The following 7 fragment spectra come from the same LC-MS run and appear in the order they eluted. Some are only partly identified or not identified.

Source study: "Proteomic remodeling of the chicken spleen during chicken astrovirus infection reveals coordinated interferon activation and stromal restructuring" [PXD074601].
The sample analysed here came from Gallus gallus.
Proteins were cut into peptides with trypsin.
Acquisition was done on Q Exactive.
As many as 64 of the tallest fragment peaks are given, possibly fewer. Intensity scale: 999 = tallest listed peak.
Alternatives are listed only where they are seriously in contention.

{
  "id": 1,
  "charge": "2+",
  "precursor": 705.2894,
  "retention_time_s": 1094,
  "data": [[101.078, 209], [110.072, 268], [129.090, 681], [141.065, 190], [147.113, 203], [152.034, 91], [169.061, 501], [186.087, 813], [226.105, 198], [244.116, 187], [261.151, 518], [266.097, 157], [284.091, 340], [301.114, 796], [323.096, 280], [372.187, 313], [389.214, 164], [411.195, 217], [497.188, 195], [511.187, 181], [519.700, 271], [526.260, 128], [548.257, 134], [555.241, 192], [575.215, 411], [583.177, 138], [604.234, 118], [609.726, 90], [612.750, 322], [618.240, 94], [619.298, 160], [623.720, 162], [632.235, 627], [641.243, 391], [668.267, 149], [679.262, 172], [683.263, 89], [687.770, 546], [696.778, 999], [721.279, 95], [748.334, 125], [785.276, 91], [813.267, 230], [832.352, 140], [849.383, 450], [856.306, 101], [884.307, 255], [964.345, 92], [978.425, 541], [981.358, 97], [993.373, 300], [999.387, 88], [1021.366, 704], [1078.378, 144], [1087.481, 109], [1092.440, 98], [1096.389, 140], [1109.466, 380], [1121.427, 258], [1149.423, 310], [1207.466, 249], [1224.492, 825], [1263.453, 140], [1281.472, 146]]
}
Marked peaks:
- immonium H, 110.072
- y1, 147.113
- b2-17, 169.061
- b2, 186.087
- b3-17, 284.091
- b3, 301.114
- y3-17, 372.187
- y3, 389.214
- b9^2, 511.187
- y9^2, 555.241
- b10^2, 575.215
- y10-17^2, 604.234
- y10^2, 612.750
- b11-17^2, 623.720
- b11^2, 632.235
- y11-17^2, 668.267
- parent-17^2, 696.778
- y6, 748.334
- a7, 785.276
- b7, 813.267
- y7-17, 832.352
- y7, 849.383
- a8, 856.306
- b8, 884.307
- y8, 978.425
- a9, 993.373
- b9, 1021.366
- y9-17, 1092.440
- y9, 1109.466
- a10, 1121.427
- b10, 1149.423
- y10-17, 1207.466
- y10, 1224.492
Likeliest peptide: GQDMETEAHQNK with a sodium ion in place of a proton (+21.982 Da); the site is not settled 0.90
Neutral mass: 1408.564 Da

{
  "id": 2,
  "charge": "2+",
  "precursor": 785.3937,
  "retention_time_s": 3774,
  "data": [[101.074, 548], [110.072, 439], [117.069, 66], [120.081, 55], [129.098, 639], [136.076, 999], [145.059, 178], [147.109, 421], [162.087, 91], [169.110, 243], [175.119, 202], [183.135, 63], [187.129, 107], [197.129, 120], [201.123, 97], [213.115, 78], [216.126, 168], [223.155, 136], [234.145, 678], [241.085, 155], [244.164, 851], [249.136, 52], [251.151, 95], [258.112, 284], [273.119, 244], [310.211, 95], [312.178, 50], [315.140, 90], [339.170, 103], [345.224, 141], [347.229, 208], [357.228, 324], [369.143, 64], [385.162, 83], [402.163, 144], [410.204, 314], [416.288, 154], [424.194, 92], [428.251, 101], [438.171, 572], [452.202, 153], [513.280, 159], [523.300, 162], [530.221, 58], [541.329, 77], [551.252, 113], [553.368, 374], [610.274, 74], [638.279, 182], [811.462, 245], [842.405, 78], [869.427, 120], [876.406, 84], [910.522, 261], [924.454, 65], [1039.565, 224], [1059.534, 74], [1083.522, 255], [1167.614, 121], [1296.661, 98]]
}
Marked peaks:
- b2, 145.059
- y2, 244.164
- b3, 273.119
- internal PVL, 310.211
- b4, 402.163
- b5, 530.221
- y5, 553.368
- y7, 811.462
- y8, 910.522
- y9, 1039.565
- y10, 1167.614
- y11, 1296.661
Likeliest peptide: SGQEQEVEEPVLPK as its M+1 isotope 0.99
Mods: none
Intensity explained: 23%
Neutral mass: 1568.773 Da (M+1 peak)

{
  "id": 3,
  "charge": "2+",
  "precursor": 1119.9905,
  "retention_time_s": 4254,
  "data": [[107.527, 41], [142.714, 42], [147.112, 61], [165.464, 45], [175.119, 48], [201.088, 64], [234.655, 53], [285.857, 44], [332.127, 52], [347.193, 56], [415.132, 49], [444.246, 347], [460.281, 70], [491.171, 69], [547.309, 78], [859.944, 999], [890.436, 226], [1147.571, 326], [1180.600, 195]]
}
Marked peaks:
- y1, 147.112
- b2, 201.088
- b3, 332.127
- y3, 347.193
- y4, 460.281
- y5, 547.309
- y11, 1147.571
Likeliest peptide: EAMGQDQSDEPDSSTLSLAEK as its M+1 isotope 0.90
Mods: none
Intensity explained: 25%
Neutral mass: 2237.966 Da (M+1 peak)

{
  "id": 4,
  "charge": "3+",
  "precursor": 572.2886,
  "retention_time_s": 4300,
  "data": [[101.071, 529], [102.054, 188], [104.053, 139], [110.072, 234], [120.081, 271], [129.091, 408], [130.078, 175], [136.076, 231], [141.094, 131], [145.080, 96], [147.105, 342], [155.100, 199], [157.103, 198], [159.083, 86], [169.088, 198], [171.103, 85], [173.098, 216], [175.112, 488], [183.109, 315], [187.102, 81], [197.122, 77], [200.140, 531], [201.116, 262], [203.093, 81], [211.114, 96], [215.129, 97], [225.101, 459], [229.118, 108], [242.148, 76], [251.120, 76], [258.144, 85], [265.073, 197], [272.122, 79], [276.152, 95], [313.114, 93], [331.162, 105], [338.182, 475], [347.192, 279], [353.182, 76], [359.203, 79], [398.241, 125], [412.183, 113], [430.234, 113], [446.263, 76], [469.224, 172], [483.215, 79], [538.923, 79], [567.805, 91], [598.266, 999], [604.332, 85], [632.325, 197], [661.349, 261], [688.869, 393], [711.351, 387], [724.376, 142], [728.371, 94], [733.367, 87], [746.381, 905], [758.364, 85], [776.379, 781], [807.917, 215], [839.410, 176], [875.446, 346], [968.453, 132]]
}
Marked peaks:
- immonium Q, 101.071
- immonium E, 102.054
- immonium M, 104.053
- immonium H, 110.072
- b2, 225.101
- y2-18, 258.144
- internal VN(+0.98)G, 272.122
- b3, 338.182
- y3, 347.192
- y4, 446.263
- b4, 469.224
- b5, 598.266
- y6, 604.332
- y7, 661.349
- b6, 711.351
- y8-18, 758.364
- y8, 776.379
- b7, 839.410
- y9, 875.446
Likeliest peptide: SHLMEIQVN(+0.98)GGTVAEK as its M+1 isotope 0.90
Mods: deamidation on N9
Intensity explained: 41%
Neutral mass: 1713.844 Da (M+1 peak)

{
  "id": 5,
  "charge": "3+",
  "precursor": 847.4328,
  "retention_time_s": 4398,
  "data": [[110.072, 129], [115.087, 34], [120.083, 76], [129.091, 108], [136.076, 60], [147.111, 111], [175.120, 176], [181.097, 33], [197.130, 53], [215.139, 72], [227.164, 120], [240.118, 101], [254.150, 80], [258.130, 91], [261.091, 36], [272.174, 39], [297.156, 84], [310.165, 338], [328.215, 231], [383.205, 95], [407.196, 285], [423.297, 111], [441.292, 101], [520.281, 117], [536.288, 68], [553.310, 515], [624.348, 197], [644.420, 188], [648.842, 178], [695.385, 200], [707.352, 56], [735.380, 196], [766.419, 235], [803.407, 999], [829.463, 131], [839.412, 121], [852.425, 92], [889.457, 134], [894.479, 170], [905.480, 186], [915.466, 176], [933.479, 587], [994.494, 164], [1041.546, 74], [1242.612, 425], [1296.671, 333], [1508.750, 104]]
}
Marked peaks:
- immonium F, 120.083
- y1, 175.120
- y2, 272.174
- b3, 383.205
- internal PPDP, 407.196
- y5-17, 536.288
- y5, 553.310
- y6, 624.348
- y13^2, 648.842
- y7, 695.385
- b7, 735.380
- y8, 766.419
- y16^2, 803.407
- y9, 894.479
- a9, 905.480
- b9-18, 915.466
- b9, 933.479
- y10, 1041.546
- b12, 1242.612
- y13, 1296.671
- y15, 1508.750
Likeliest peptide: RPEPPASPTPPDPGTFQAAAPPSPR as its M+2 isotope 0.99
Mods: none
Intensity explained: 65%
Neutral mass: 2539.277 Da (M+2 peak)

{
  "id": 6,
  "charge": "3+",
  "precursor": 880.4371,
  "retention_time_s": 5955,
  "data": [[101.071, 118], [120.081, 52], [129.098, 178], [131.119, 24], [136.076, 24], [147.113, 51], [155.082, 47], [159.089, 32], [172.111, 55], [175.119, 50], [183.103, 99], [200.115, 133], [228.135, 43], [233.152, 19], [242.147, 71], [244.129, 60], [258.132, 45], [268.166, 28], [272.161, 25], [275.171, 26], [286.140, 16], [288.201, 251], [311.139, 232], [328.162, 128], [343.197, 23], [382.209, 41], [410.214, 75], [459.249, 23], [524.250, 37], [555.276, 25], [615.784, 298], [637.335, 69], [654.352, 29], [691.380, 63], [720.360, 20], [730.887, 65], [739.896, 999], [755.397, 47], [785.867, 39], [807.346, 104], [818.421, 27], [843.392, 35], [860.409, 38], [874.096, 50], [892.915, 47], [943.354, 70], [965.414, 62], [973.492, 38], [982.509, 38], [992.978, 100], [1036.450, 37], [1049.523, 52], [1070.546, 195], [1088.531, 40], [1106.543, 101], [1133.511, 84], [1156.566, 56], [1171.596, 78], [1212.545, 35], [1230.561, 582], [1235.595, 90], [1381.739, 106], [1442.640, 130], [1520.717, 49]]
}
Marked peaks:
- a1, 101.071
- a2, 172.111
- y1, 175.119
- internal QV, 228.135
- internal DK, 244.129
- y2, 288.201
- b3-17, 311.139
- b3, 328.162
- internal VDK, 343.197
- b5-17, 524.250
- y12^2, 615.784
- b6-17, 637.335
- b6, 654.352
- b7, 755.397
- y15^2, 785.867
- y7, 807.346
- y16^2, 843.392
- parent-18^3, 874.096
- y17^2, 892.915
- y9, 965.414
- y19^2, 992.978
- y10, 1036.450
- y20^2, 1049.523
- y21^2, 1106.543
- y11, 1133.511
- y12-18, 1212.545
- y12, 1230.561
- y14, 1442.640
Likeliest peptide: QAQVNLTVVDKPDPPAGTPC(+45.99)ASDIR as its M+1 isotope 0.99
Mods: methylthio (MMTS) blocking on C20
Intensity explained: 49%
Neutral mass: 2638.289 Da (M+1 peak)

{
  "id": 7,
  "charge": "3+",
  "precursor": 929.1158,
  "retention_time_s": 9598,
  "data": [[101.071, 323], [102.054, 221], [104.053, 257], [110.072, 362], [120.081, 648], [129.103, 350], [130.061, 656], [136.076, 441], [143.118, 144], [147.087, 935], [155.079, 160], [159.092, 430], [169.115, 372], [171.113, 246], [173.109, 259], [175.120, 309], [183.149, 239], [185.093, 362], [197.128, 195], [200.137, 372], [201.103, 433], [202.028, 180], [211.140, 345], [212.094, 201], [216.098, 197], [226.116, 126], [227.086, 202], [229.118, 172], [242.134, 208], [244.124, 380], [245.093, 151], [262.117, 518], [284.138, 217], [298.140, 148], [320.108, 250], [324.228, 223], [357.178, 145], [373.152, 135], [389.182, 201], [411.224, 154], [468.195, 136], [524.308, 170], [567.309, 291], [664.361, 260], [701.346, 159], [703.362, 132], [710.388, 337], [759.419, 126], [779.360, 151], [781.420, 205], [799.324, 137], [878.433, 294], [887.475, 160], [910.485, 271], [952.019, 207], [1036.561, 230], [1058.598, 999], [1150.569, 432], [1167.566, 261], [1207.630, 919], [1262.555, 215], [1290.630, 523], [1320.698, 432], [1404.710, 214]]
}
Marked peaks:
- immonium Q, 101.071
- immonium E, 102.054
- immonium W, 159.092
- b3, 298.140
- b4, 411.224
- b5, 524.308
- b6, 710.388
- b7, 781.420
Likeliest peptide: AEPLLWASLELPVSNTQQTNENSDQ as its M+1 isotope 0.55
Neutral mass: 2784.326 Da (M+1 peak)